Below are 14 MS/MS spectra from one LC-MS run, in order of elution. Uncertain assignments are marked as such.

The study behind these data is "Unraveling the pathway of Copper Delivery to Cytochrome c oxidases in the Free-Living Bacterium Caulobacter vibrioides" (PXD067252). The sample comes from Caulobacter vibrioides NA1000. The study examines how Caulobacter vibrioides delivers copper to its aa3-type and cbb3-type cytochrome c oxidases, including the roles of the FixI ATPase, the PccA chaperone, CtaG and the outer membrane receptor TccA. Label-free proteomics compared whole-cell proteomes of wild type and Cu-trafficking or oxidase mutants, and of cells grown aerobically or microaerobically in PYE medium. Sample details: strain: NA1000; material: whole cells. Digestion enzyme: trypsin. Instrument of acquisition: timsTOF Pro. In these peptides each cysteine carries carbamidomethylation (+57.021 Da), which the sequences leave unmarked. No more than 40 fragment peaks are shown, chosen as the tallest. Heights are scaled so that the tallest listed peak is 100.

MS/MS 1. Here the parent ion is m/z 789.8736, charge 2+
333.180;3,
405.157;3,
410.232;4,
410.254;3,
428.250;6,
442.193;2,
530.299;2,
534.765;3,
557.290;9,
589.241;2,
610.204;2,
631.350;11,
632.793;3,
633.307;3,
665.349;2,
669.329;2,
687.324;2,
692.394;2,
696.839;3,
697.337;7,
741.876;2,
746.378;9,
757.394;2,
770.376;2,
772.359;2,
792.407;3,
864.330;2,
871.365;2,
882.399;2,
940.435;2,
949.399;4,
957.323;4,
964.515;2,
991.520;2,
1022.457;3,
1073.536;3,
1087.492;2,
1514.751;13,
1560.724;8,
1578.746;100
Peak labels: [(631.350, "y6"), (746.378, "y7"), (1022.457, "y9"), (632.793, "y11++"), (696.839, "y12++"), (428.250, "b4"), (557.290, "b5"), (1087.492, "y10-CH4SO"), (410.232, "b4-H2O"), (1578.746, "p")]
Interpretation: ADKLEEM[Oxidation]N[Deamidated]GQISAR
Assignment confidence: 0.85
Modified residues: oxidation on M7 and deamidation on N8; Monoisotopic mass: 1577.7355 Da; Protein match: Intermediate filament-like cell shape determinant creS (creS, A0A0H3CD98)

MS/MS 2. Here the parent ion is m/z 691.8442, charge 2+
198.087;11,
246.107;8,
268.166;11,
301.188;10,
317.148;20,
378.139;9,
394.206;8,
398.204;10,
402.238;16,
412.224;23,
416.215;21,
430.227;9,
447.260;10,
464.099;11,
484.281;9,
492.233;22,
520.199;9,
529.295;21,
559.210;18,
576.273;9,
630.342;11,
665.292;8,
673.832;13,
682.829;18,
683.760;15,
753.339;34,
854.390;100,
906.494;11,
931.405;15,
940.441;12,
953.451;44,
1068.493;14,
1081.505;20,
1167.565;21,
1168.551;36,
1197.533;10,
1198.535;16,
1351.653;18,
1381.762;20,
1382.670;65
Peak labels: [(492.233, "y4"), (753.339, "y7"), (854.390, "y8"), (953.451, "y9"), (1081.505, "y11"), (1168.551, "y12"), (430.227, "b5"), (529.295, "b6"), (630.342, "b7"), (412.224, "b5-H2O"), (682.829, "p-H2O++"), (1382.670, "p"), (246.107, "int(TSG)")]
Interpretation: ITSGAVTGGFSEQ[Deamidated]K
Assignment confidence: 0.85
Modified residues: deamidation on Q13; Monoisotopic mass: 1381.6725 Da; Protein match: DUF4136 domain-containing protein (CCNA_00124, A0A0H3C597)

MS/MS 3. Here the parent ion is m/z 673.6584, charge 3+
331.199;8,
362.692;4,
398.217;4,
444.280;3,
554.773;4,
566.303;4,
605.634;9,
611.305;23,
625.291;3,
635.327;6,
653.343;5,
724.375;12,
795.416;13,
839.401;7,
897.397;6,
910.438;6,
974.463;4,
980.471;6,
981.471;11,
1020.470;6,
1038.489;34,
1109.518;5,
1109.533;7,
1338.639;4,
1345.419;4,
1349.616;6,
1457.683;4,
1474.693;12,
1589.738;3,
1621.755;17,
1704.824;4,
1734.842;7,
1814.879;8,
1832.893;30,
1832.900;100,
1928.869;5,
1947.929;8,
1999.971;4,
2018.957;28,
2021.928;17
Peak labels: [(331.199, "y3"), (444.280, "y4"), (1109.518, "y11"), (1338.639, "y14"), (1832.893, "y18"), (1947.929, "y19"), (974.463, "y19++"), (839.401, "b8"), (910.438, "b9"), (981.471, "b10"), (1038.489, "b11"), (625.291, "y13-H2O++"), (1457.683, "y15-H2O"), (1814.879, "y18-H2O"), (1020.470, "b11-H2O"), (2018.957, "p"), (398.217, "int(LFH)"), (566.303, "int(PLFHA)"), (653.343, "int(PLFHAS)")]
Interpretation: ADPLFHASAAGQ[Ammonia-loss]SDSHLSPK
Assignment confidence: 0.30

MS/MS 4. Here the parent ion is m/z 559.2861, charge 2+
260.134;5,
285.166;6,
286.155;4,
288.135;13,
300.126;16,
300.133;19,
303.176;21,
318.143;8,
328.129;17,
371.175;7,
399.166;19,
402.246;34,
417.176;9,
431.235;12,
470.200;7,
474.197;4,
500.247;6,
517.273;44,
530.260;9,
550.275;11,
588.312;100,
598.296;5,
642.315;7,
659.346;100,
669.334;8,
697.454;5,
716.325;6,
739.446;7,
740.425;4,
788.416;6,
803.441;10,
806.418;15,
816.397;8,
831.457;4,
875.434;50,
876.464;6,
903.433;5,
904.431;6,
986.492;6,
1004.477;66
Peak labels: [(303.176, "y2"), (402.246, "y3"), (517.273, "y4"), (588.312, "y5"), (659.346, "y6"), (806.418, "y7"), (875.434, "y8"), (1004.477, "y9"), (530.260, "b5"), (716.325, "b7"), (285.166, "y2-H2O"), (500.247, "y4-NH3"), (642.315, "y6-NH3"), (550.275, "p-H2O++"), (288.135, "int(S[Dehydrated]FA)"), (417.176, "int(ES[Dehydrated]FA)")]
Interpretation: IES[Dehydrated]FAADVQR
Assignment confidence: 0.90
Modified residues: dehydration on S3; Monoisotopic mass: 1116.5564 Da; Protein match: Bifunctional protein PutA (putA, A0A0H3C5Q1)

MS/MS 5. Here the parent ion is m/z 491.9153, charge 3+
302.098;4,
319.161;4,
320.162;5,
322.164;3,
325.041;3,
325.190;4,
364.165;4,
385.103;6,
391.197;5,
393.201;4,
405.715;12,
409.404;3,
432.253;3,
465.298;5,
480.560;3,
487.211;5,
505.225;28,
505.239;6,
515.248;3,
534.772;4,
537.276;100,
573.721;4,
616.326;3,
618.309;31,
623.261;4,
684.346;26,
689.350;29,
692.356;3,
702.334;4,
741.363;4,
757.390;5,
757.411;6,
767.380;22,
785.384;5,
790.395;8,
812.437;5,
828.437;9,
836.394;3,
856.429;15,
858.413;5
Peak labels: [(319.161, "y3"), (505.225, "y5"), (618.309, "y6"), (689.350, "y7"), (790.395, "y8"), (537.276, "b5"), (684.346, "b6"), (393.201, "b7++"), (856.429, "b8"), (487.211, "y5-H2O"), (767.380, "b7-H2O"), (828.437, "a8"), (302.098, "int(DAD)"), (320.162, "int(FTA)")]
Interpretation: RPAPDFTAIDADGK
Assignment confidence: 0.90
Modified residues: none; Monoisotopic mass: 1472.7260 Da; Protein match: Thiol-disulfide isomerase and thioredoxin (CCNA_00220, A0A0H3C425); Termini: one end was not made by the enzyme

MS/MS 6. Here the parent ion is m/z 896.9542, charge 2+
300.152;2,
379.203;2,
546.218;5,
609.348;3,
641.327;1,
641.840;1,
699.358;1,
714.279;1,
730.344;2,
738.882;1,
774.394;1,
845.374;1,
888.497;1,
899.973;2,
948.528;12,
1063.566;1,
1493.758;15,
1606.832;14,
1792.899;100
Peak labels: [(609.348, "y5"), (948.528, "y8"), (1063.566, "y9"), (641.327, "y11++"), (1493.758, "y13"), (1606.832, "y14"), (300.152, "b3"), (730.344, "b7"), (845.374, "b8"), (379.203, "b4-H2O"), (1792.899, "p"), (546.218, "int(PDAFD)")]
Interpretation: ADIPDAFDPNKTHVPR
Assignment confidence: 0.90
Modified residues: none; Monoisotopic mass: 1791.8904 Da; Protein match: Catalase-peroxidase (katG, O31066); Termini: one end was not made by the enzyme

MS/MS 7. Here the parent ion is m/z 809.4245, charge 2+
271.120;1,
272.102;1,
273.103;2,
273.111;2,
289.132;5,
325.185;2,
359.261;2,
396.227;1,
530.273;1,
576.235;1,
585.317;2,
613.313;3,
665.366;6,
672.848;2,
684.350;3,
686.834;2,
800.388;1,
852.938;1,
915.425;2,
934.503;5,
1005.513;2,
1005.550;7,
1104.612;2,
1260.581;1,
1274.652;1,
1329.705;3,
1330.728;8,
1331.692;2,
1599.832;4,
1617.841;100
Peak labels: [(359.261, "y3"), (934.503, "y9"), (1005.550, "y10"), (1104.612, "y11"), (1329.705, "y13"), (665.366, "y13++"), (289.132, "b2"), (613.313, "b5"), (684.350, "b6"), (686.834, "b13++"), (271.120, "b2-H2O"), (272.102, "b2-NH3"), (585.317, "a5"), (1617.841, "p"), (325.185, "int(PQV)"), (396.227, "int(PQVA)")]
Interpretation: CKPQVAGGDFAQLVK
Assignment confidence: 0.90
Modified residues: only the fixed ones; Monoisotopic mass: 1616.8345 Da; Protein match: Uncharacterized protein (CCNA_03557, A0A0H3CBW5); Termini: one end was not made by the enzyme

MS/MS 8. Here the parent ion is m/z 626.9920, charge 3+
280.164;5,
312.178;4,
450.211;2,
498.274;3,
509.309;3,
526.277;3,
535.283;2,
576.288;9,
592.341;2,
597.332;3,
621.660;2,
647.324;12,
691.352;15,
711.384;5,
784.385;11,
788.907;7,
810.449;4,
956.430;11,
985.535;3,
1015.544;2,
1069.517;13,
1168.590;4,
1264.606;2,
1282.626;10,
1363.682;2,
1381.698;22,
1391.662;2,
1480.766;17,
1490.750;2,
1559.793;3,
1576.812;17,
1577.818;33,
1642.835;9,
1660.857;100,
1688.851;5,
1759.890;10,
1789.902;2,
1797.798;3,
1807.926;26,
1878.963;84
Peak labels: [(312.178, "y2"), (576.288, "y4"), (647.324, "y5"), (784.385, "y6"), (450.211, "y7++"), (956.430, "y8"), (1069.517, "y9"), (1168.590, "y10"), (1282.626, "y11"), (1381.698, "y12"), (691.352, "y12++"), (1480.766, "y13"), (1577.818, "y14"), (1660.857, "y15"), (1807.926, "y16"), (498.274, "b5"), (597.332, "b6"), (711.384, "b7"), (810.449, "b8"), (1264.606, "y11-H2O"), (1363.682, "y12-H2O"), (1559.793, "y14-H2O"), (1642.835, "y15-H2O"), (1789.902, "y16-H2O"), (1878.963, "p"), (280.164, "int(T[Dehydrated]PV)"), (509.309, "int(PVVNV)")]
Interpretation: AFT[Dehydrated]PVVNVIGDHATYHR
Assignment confidence: 0.85
Modified residues: dehydration on T3; Monoisotopic mass: 1877.9537 Da; Protein match: Acetolactate synthase (CCNA_00397, A0A0H3C5S6)

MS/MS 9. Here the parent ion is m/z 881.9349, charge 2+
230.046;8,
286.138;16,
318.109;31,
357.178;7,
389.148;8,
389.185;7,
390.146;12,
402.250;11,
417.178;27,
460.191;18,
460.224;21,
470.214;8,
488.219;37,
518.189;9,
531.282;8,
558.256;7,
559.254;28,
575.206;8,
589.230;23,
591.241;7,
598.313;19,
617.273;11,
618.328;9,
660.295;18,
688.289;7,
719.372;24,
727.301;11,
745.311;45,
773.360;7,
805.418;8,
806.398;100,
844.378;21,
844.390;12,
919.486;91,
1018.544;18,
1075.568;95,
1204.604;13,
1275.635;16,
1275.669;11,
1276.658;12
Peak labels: [(402.250, "y4"), (531.282, "y5"), (618.328, "y6"), (719.372, "y7"), (806.398, "y8"), (919.486, "y9"), (1018.544, "y10"), (1075.568, "y11"), (1204.604, "y12"), (1275.669, "y13"), (286.138, "b3"), (417.178, "b4"), (488.219, "b5"), (559.254, "b6"), (688.289, "b7"), (745.311, "b8"), (844.390, "b9"), (470.214, "b5-H2O"), (727.301, "b8-H2O"), (389.185, "a4"), (460.224, "a5"), (318.109, "int(DMA)"), (357.178, "int(AEGV)"), (389.148, "int(DMAA)")]
Interpretation: AVDMAAEGVISTSEAVGR
Assignment confidence: 0.99
Modified residues: none; Monoisotopic mass: 1761.8567 Da; Protein match: Pyruvate, phosphate dikinase (CCNA_01538, A0A0H3C7L8); Termini: one end was not made by the enzyme

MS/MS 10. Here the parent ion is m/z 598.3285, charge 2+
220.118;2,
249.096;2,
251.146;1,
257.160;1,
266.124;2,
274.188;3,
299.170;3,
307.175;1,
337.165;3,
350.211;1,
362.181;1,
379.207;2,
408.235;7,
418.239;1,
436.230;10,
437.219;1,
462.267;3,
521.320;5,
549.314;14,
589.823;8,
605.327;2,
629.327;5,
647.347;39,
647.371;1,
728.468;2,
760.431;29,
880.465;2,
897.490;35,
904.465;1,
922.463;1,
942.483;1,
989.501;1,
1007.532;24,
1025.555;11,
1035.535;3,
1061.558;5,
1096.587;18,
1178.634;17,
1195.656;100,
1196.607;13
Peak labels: [(274.188, "y2"), (462.267, "y4"), (647.347, "y6"), (760.431, "y7"), (897.490, "y8"), (1025.555, "y9"), (1096.587, "y10"), (299.170, "b3"), (436.230, "b4"), (549.314, "b5"), (257.160, "y2-NH3"), (880.465, "y8-NH3"), (1007.532, "y9-H2O"), (904.465, "b9-H2O"), (408.235, "a4"), (521.320, "a5"), (589.823, "p-NH3++"), (1195.656, "p"), (266.124, "int(QH)"), (337.165, "int(AQH)"), (379.207, "int(QHL)")]
Interpretation: VAQHLGQSTVR
Assignment confidence: 0.99
Modified residues: none; Monoisotopic mass: 1194.6469 Da; Protein match: ATP synthase subunit beta (atpD, Q9A2V9); Termini: one end was not made by the enzyme

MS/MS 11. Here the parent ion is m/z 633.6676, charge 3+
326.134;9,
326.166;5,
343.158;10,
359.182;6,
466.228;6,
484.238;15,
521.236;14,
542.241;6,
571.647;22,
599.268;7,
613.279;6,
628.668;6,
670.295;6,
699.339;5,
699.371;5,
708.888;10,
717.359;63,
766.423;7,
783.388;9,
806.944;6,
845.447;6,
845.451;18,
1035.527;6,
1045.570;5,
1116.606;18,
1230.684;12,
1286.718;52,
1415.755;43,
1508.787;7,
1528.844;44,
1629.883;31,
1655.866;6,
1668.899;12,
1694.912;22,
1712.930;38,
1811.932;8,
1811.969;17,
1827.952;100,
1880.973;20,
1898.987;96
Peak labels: [(521.236, "y5"), (717.359, "y7"), (359.182, "y7++"), (845.451, "y8"), (1045.570, "y10"), (1116.606, "y11"), (1286.718, "y13"), (1415.755, "y14"), (1528.844, "y15"), (1629.883, "y16"), (1712.930, "y17"), (571.647, "y17+++"), (1827.952, "y18"), (484.238, "b5"), (613.279, "b6"), (670.295, "b7"), (783.388, "b8"), (699.339, "y7-H2O"), (699.371, "y14-H2O++"), (806.944, "y16-NH3++"), (1694.912, "y17-H2O"), (466.228, "b5-H2O"), (1898.987, "p")]
Interpretation: ADT[Dehydrated]TLEGLASLKPVMGEGK
Assignment confidence: 0.40
Lower-ranked matches: ADTT[Dehydrated]LEGLASLKPVMGEGK (0.30); AD[Dehydrated]TTLEGLASLKPVMGEGK (0.15)
Protein match: acetyl-CoA C-acyltransferase (CCNA_03575, A0A0H3CFB3)

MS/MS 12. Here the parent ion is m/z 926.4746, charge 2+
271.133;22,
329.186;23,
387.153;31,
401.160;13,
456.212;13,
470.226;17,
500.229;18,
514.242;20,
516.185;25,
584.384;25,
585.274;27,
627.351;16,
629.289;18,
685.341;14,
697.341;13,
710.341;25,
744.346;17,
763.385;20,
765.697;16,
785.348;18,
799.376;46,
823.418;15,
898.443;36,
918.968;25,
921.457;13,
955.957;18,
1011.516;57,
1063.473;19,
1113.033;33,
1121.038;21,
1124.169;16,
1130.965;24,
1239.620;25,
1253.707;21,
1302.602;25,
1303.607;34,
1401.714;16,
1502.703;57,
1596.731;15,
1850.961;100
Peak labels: [(585.274, "y5"), (799.376, "y7"), (898.443, "y8"), (1011.516, "y9"), (1239.620, "y11"), (500.229, "b5"), (710.341, "b7-H2O"), (823.418, "b8-H2O")]
Interpretation: IVDDGIDILVDVN[Deamidated]GHTR
Assignment confidence: 0.75

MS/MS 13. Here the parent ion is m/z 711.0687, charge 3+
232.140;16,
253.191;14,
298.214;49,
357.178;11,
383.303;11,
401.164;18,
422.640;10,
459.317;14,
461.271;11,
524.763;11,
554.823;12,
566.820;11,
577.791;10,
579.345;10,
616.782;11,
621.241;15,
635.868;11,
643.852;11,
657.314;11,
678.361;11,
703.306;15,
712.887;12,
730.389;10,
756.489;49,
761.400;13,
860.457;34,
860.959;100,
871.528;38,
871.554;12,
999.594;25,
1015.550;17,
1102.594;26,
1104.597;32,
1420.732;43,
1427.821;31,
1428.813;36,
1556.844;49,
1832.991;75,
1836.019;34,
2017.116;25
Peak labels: [(999.594, "y9"), (1556.844, "y15"), (860.457, "y16++"), (1832.991, "y17"), (2017.116, "y19"), (298.214, "b3"), (860.959, "y16++ isotope")]
Interpretation: IALIYEGTNGVQALDLVGRK selected as M+1
Assignment confidence: 0.90
Modified residues: none; Monoisotopic mass: 2129.1845 Da; Protein match: 3-methylmercaptopropionyl-CoA dehydrogenase (CCNA_00078, A0A0H3C3Q3)

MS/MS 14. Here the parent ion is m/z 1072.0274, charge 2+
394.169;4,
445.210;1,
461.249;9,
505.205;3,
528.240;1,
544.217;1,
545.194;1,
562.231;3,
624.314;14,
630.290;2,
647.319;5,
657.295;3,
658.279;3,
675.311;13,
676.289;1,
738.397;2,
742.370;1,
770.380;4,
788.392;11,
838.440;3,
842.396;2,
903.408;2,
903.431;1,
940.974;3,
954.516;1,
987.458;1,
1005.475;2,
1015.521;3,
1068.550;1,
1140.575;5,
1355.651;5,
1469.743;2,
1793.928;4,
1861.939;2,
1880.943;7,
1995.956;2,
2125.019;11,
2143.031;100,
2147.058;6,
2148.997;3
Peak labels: [(461.249, "y3"), (624.314, "y4"), (838.440, "y6"), (1068.550, "y8"), (1355.651, "y11"), (1880.943, "y17"), (940.974, "y17++"), (1995.956, "y18"), (505.205, "b5"), (562.231, "b6"), (675.311, "b7"), (788.392, "b8"), (903.431, "b9"), (544.217, "b6-H2O"), (545.194, "b6-NH3"), (657.295, "b7-H2O"), (658.279, "b7-NH3"), (770.380, "b8-H2O"), (987.458, "b10-NH3"), (647.319, "a7"), (2143.031, "p")]
Interpretation: FDGGQGLIDTAQ[Deamidated]TTLYWQK
Assignment confidence: 0.85
Modified residues: deamidation on Q12; Monoisotopic mass: 2142.0269 Da; Protein match: TonB-dependent outer membrane channel HutA (hutA, A0A0H3CA06)